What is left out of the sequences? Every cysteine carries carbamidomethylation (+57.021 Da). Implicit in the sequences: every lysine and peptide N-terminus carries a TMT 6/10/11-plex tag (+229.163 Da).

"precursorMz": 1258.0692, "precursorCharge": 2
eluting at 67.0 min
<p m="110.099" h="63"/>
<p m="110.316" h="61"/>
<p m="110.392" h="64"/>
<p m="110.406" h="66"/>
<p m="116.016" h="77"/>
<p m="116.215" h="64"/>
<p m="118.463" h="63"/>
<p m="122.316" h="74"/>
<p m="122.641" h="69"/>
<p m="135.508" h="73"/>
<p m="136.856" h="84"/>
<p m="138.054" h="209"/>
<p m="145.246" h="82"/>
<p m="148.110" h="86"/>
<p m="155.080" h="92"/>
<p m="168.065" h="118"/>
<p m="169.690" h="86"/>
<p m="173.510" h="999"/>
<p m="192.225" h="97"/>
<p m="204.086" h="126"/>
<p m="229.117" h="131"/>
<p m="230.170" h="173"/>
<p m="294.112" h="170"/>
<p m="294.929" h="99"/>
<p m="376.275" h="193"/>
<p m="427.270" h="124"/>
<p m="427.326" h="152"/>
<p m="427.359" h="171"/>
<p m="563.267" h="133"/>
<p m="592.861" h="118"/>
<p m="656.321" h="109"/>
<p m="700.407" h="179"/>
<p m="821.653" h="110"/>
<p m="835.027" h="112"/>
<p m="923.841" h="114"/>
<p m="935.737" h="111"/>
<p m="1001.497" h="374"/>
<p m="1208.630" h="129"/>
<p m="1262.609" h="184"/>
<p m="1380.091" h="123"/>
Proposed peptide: LLEDGEDFNLGDALDSSNSM(ox)Q, probability 60% / none of these, probability 40%
Fragment annotation: 294.112 [y2]; 700.407 [b4]; 1001.497 [b7]; 1262.609 [b9]; 230.170 [whole tag]

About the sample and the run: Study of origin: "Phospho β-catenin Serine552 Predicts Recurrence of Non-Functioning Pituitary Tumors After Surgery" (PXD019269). Material from Homo sapiens was analysed. Experimental condition: material: pituitary tumour tissue; clinical group: non-functioning pituitary tumour; extract: TiO2 phosphopeptide enrichment; tmt channels: non-invasive/non-recurrent (126), invasive (127, 129), recurrent (130); fraction: bRPLC fraction 10. Protease used: trypsin. Run on LTQ Orbitrap, fragmented with HCD.